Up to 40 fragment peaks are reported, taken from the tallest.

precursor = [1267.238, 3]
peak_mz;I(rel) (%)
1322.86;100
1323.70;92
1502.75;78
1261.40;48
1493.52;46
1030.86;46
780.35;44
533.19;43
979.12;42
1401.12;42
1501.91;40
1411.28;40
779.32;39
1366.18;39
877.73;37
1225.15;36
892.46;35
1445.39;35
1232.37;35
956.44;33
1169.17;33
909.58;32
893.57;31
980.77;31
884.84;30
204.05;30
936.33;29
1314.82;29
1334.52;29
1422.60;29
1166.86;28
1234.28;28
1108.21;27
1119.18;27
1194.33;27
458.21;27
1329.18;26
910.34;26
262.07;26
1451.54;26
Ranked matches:
* SN(deam)GPTPELLASSPPDNKSPDEATAADQESEDDLSASR	0.85
Calculated monoisotopic mass: 3798.6828 Da
Share of listed intensity explained: 42%
Bond coverage: 12 of 36
Protein match: FERM, ARHGEF and pleckstrin domain-containing protein 1 (Farp1, F8VPU2)
Location: 864-900
Species: Mus musculus
Neutral mass: 3798.692 Da
Peak assignments: 1322.86: y25++, 1261.40: prec-H2O+++, 1493.52: y14, 533.19: y5, 979.12: y9, 1501.91: y29++, 1411.28: b28++, 779.32: y22+++ or b8-H2O, 1225.15: b25++, 892.46: y8, 1445.39: y28++, 1334.52: y12-NH3, 1422.60: y13, 1108.21: y10, 458.21: b5, 262.07: y2

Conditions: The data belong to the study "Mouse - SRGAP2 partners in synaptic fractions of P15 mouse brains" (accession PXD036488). Origin (species): Mus musculus. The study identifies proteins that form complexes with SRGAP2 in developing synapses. Sample details: strain: Swiss; material: brain synaptic membrane fraction; time: postnatal day 15; extract: co-immunoprecipitation, on-bead tryptic digest. Digestion: trypsin. MS/MS on Orbitrap Fusion, fragmentation by HCD. Expect fragment mass errors of up to 0.5 m/z.